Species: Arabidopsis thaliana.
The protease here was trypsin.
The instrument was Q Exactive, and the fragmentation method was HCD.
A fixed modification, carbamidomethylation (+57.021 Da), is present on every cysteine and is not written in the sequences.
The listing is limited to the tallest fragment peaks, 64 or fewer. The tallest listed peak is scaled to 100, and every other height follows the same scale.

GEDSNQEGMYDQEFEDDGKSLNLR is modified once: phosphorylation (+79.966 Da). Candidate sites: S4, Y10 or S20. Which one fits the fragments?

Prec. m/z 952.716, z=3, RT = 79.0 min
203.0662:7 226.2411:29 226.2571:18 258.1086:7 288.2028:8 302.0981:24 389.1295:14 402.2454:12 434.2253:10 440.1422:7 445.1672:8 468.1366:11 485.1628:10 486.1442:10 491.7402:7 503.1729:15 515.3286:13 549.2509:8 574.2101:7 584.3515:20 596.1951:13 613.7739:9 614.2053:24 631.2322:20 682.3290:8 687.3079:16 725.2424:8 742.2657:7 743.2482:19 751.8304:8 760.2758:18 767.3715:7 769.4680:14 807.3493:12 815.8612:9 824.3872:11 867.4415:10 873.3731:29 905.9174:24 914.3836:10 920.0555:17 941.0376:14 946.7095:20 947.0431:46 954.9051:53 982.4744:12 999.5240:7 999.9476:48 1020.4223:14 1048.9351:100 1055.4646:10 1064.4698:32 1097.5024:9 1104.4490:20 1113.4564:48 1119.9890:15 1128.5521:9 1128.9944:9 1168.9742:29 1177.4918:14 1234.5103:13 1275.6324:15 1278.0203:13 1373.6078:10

ion(s): y11++ at 687.3079, y14++ at 873.3731 and y8 at 982.4744 | fits: S20 | does not fit: Y10. A fit to y15++ at 954.9051, y17++ at 1048.9351 and y18++ at 1113.4564 is obtained with S20 and not with S4. The modification is placed on S20, which gives GEDSNQEGMYDQEFEDDGKS(ph)LNLR.

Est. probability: 99%
What each peak is: y17++ = 1048.9351; y15++ = 954.9051; y18++ = 1113.4564; y17-H3PO4++ = 999.9476; p-NH3+++ = 947.0431; y18-H3PO4++ = 1064.4698; y19-NH3++ = 1168.9742; y14++ = 873.3731; b6-NH3 = 614.2053; y15-H3PO4++ = 905.9174; b3 = 302.0981; y18-H2O++ = 1104.4490; p-H2O+++ = 946.7095; y5-H3PO4 = 584.3515; b6 = 631.2322; b7-NH3 = 743.2482; b7 = 760.2758; p-H3PO4+++ = 920.0555; y11++ = 687.3079; b5 = 503.1729; y11-H3PO4 = 1275.6324; y7-H3PO4 = 769.4680; y16++ = 1020.4223; b4 = 389.1295; y19++ = 1177.4918; y4 = 515.3286; y20++ = 1234.5103; y21++ = 1278.0203; y3 = 402.2454; y8 = 982.4744; y13-NH3++ = 807.3493; y14-H3PO4++ = 824.3872; y11 = 1373.6078; y7++ = 434.2253; b5-H2O = 485.1628; b5-NH3 = 486.1442; y7 = 867.4415; y13++ = 815.8612; y10++ = 613.7739; y9 = 1097.5024; y12++ = 751.8304; DSNQ internal = 445.1672; y2 = 288.2028; y5 = 682.3290; y9++ = 549.2509; y8++ = 491.7402; DS internal = 203.0662; QE internal = 258.1086; b7-H2O = 742.2657; y9-H3PO4 = 999.5240